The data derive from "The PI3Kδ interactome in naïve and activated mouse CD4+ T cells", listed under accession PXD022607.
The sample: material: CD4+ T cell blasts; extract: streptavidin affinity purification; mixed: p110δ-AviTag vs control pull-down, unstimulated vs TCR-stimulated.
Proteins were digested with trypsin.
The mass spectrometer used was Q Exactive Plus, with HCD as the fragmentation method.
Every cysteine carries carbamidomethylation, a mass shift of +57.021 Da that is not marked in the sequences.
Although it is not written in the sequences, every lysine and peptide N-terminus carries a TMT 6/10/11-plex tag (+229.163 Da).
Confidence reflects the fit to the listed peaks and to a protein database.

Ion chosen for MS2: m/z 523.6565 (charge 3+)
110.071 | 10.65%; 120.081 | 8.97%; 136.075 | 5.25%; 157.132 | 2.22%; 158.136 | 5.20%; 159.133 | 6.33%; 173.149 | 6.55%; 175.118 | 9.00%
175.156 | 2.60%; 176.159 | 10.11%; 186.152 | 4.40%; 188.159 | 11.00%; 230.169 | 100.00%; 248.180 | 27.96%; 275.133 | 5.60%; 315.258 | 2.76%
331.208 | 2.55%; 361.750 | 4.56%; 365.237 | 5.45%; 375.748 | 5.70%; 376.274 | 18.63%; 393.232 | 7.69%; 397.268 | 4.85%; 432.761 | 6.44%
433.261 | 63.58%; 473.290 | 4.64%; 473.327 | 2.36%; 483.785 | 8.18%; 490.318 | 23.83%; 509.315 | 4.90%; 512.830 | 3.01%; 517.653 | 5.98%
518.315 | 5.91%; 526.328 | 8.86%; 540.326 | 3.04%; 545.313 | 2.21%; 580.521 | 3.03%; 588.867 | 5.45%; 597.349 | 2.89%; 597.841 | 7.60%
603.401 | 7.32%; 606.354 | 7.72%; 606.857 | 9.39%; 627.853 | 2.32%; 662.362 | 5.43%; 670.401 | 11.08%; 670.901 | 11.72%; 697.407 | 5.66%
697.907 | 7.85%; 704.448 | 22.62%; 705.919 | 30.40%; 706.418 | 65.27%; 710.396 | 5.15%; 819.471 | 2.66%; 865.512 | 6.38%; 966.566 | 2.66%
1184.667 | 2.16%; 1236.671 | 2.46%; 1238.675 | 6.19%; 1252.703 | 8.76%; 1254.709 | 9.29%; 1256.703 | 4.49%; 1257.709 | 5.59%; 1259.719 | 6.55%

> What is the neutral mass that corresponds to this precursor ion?
1567.948 Da, found by subtracting 1.00728 from the m/z and multiplying the difference by 3.

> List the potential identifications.
YKDTINK
Confidence: very strong
Could also be: -

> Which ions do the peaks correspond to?
y1 +K (376.274), y2 +N (490.318), y3 +I (603.401), y4 +T (704.448), y5 +D (819.471), y6^2+ +K (588.867), b1 +Y (393.232), b2^2+ +K (375.748), b3 +D (865.512), b3^2+ (433.261), b4 +T (966.566), b4^2+ (483.785), b5^2+ +I (540.326), b6^2+ +N (597.349), y2-17 (473.290), a1 (365.237), precursor-18^3+ (517.653), immonium Y (136.075), cleaved tag (230.169)

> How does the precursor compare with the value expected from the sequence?
Calculated m/z: 523.6587; error: -4.2 ppm.